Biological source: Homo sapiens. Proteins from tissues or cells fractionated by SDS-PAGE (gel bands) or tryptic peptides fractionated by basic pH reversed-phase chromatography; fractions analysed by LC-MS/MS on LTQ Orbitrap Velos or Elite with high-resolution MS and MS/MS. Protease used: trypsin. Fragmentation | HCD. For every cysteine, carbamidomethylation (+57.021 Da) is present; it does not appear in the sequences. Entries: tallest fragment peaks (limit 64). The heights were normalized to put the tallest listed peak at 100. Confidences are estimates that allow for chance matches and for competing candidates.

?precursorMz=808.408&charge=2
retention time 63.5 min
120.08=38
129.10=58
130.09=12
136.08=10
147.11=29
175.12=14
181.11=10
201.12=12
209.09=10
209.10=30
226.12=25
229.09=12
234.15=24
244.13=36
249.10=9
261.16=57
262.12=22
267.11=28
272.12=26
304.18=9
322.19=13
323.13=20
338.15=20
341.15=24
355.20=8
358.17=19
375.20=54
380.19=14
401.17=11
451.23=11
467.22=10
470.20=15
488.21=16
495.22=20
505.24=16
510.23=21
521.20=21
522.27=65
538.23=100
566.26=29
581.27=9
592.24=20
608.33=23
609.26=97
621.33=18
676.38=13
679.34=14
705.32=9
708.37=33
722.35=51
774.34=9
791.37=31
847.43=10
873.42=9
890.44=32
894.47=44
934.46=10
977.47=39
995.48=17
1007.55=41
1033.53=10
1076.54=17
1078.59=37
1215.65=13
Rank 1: [+43.0058]-DIEHALSVSVFNNK (prob. 99%)
PTMs: carbamylation on the N-terminus; Elemental formula: C70H110N20O24; Calculated mass: 1614.8002 Da; Matched intensity: 77%; From protein: Torsin-1A (TOR1A, O14656); Location: 235-248; Protein's organism: Homo sapiens; Measured neutral mass: 1614.801 Da
Ion assignments: 147.11 = y1 +K | 261.16 = y2 +N | 375.20 = y3 +N | 522.27 = y4 +F | 621.33 = y5 +V | 708.37 = y6 +S | 894.47 = y8 +SV | 1007.55 = y9 +L | 1078.59 = y10 +A | 1215.65 = y11 +H | 608.33 = y11^2+ | 272.12 = b2 +[+43.0058]-DI | 401.17 = b3 +E | 538.23 = b4 +H | 609.26 = b5 +A | 722.35 = b6 +L | 995.48 = b9 +SVS | 129.10 = y1-H2O | 130.09 = y1-NH3 | 358.17 = y3-NH3 | 505.24 = y4-NH3 | 791.37 = b7-H2O | 890.44 = b8-H2O | 977.47 = b9-H2O | 1076.54 = b10-H2O | 244.13 = a2 | 510.23 = a4 | 581.27 = a5 | 181.11 = int HA-CO | 201.12 = int LS | 209.10 = int HA | 229.09 = int NN | 249.10 = int EH-H2O | 262.12 = int FN | 267.11 = int EH | 322.19 = int HAL | 338.15 = int EHA | 380.19 = int IEH | 451.23 = int IEHA | 120.08 = imm. F